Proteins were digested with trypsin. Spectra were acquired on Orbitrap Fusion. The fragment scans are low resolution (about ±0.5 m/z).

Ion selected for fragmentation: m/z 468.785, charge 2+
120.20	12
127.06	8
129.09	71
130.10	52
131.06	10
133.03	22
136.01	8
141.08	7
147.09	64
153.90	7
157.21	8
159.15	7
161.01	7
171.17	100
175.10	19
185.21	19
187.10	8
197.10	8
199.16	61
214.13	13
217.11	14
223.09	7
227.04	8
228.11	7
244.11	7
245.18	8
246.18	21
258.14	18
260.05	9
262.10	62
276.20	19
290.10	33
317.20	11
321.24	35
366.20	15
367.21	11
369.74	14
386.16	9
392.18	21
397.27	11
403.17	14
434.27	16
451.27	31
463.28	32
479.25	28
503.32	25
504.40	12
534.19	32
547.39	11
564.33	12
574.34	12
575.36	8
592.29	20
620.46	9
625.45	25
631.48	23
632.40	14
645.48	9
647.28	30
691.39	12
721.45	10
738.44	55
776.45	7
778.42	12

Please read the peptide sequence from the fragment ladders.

Given a precursor m/z of 468.785 and a charge of 2+, the neutral mass equals 935.555 Da.

y series from the C-terminal end, starting value H2O + H+ (19.018):
y1 147.09: +128.07 = K/Q
y2 260.05: +112.96 = L/I
y3 397.27: +137.22 = H
y5 625.45: +228.18 = possibly D + L/I, or E + V, or M + P, or N + N (order not shown)
y6 738.44: +112.99 = L/I
Remainder from the last y ion to MH+: 198.12 = possibly P + T, or V + V (order not shown)

That gives (198.12 Da)L(228.18 Da)HL(K/Q); these steps do not settle the rest. L = Leu or Ile.

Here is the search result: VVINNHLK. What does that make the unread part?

198.12 Da is VV, whose residues add up to 198.137.
228.18 Da is NN, whose residues add up to 228.086.
Peptide mass: 935.555 Da (calculated).

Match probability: 99%
Annotation: 147.09 y(1) +K, 260.05 y(2) +L, 397.27 y(3) +H, 625.45 y(5) +NN, 738.44 y(6) +I, 369.74 y(6)²⁺, 199.16 b(2) +VV, 129.09 y(1)-H2O, 721.45 y(6)-NH3, 171.17 a(2)